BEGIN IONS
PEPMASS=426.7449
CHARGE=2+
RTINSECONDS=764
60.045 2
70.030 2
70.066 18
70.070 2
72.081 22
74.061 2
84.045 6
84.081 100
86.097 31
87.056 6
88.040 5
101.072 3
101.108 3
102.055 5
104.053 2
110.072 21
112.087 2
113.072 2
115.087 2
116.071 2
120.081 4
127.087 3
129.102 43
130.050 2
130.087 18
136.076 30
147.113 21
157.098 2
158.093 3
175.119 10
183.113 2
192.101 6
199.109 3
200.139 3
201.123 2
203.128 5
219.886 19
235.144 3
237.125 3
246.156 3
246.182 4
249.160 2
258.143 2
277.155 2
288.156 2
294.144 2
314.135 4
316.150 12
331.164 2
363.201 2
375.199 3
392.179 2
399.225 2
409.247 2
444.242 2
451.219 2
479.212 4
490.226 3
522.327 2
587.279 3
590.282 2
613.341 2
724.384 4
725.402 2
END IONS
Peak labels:
mz,ion
147.113,y1
246.182,y2
409.247,y3
522.327,y4
724.384,y6
331.164,b3
444.242,b4
129.102,y1-H2O
130.087,y1-NH3
199.109,b2-NH3
314.135,b3-NH3
590.282,b5-NH3
101.108,a1
316.150,int. SDL
392.179,int. DLY
479.212,int. SDLY
60.045,imm S
72.081,imm V
84.081,imm K-NH3
86.097,imm L/I
88.040,imm D
136.076,imm Y
Peptide call: KSDLYVK
Reliability: 99%
Molecular formula: C39H65N9O12
Calculated mass: 851.4753 Da
Error: -0.0 ppm
Intensity explained: 65%
Backbone bonds with an ion: 5 of 6
From protein: 26S proteasome regulatory subunit RPN9, putative (PF3D7_1030500, Q8IJA0)
Location: 179-185
Observed mass: 851.475 Da

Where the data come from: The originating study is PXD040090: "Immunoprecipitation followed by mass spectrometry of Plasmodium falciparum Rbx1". organism=Plasmodium falciparum 3D7. Recorded for this sample: genotype: episomal PfRbx1-myc expression; treatment: Myc-Trap immunoprecipitation; extract: anti-Myc immunoprecipitate eluate. The peptides result from digestion with trypsin. Instrument: Q Exactive HF, HCD.